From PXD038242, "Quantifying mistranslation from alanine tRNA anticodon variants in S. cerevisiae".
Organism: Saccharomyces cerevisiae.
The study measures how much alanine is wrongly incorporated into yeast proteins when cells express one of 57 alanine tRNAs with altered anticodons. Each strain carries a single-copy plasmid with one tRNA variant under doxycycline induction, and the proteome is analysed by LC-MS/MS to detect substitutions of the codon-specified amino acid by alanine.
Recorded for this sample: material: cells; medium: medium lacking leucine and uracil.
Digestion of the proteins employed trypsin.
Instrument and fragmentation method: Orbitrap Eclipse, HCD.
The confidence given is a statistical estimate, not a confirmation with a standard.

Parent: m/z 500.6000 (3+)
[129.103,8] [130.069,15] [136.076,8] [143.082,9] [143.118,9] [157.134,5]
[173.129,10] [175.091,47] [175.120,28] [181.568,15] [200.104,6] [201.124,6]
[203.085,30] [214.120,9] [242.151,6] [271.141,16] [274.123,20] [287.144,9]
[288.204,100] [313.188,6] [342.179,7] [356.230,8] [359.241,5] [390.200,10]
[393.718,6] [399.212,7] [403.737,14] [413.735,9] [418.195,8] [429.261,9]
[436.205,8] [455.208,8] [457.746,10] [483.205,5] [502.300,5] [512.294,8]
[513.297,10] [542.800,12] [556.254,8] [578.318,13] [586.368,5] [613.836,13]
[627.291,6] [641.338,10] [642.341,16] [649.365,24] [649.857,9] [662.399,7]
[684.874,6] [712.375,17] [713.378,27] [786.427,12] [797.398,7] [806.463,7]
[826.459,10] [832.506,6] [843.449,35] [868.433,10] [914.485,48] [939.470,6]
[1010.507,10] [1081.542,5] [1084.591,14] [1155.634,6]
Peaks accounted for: 143.082 int AA; 175.091 a2; 175.120 y1; 200.104 int AAG; 203.085 b2; 214.120 int AAA; 242.151 int AGI; 271.141 int AAAG; 274.123 b3; 288.204 y2; 313.188 int AAGI; 393.718 y6++; 455.208 b6-H2O; 457.746 y8++; 502.300 y4; 542.800 y10++; 578.318 y11++; 613.836 y12++; 649.365 y5; 684.874 y14++; 786.427 y6; 843.449 y7; 914.485 y8; 1084.591 y10; 1155.634 y11
Sequence: MAAAAGIAGHFVDIR
Certainty: 99%
Competing matches: none close
Calculated monoisotopic mass: 1498.7715 Da; Mass error: +4.5 ppm; Neutral mass: 1498.778 Da; Residues whose order the peaks leave open: G6-I7, V12-D13